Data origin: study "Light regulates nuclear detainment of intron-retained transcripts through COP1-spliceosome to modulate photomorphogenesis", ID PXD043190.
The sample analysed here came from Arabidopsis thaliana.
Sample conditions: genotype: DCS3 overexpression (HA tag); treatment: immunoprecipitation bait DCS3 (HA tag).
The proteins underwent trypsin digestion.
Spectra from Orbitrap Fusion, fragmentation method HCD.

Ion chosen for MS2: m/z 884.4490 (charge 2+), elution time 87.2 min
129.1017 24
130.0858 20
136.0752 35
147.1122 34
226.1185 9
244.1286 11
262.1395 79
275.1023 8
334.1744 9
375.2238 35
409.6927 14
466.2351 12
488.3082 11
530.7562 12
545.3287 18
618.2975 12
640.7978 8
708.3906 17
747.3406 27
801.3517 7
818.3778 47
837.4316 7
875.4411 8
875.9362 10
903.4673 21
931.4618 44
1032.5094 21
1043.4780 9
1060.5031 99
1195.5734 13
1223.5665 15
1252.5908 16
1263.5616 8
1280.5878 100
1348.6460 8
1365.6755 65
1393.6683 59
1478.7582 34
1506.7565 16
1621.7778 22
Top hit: RFNAEEAIEYGLIDK (very strong, 99%)
Mass error: -0.3 ppm | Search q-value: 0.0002 | Precursor neutral mass: 1766.883 Da
Identified fragments:
| m/z | ion |
|---|---|
| 129.1017 | y1-H2O |
| 130.0858 | y1-NH3 |
| 136.0752 | imm. Y |
| 147.1122 | y1 |
| 244.1286 | y2-H2O |
| 262.1395 | y2 |
| 334.1744 | int. YGL |
| 375.2238 | y3 |
| 409.6927 | b7++ |
| 466.2351 | b8++ |
| 488.3082 | y4 |
| 530.7562 | b9++ |
| 545.3287 | y5 |
| 618.2975 | b5 |
| 640.7978 | b11++ |
| 708.3906 | y6 |
| 747.3406 | b6 |
| 801.3517 | b7-NH3 |
| 818.3778 | b7 |
| 837.4316 | y7 |
| 875.4411 | precursor-H2O++ |
| 875.9362 | precursor-NH3++ |
| 903.4673 | a8 |
| 931.4618 | b8 |
| 1032.5094 | a9 |
| 1043.4780 | b9-NH3 |
| 1060.5031 | b9 |
| 1195.5734 | a10 |
| 1223.5665 | b10 |
| 1252.5908 | a11 |
| 1263.5616 | b11-NH3 |
| 1280.5878 | b11 |
| 1365.6755 | a12 |
| 1393.6683 | b12 |
| 1478.7582 | a13 |
| 1506.7565 | b13 |
| 1621.7778 | b14 |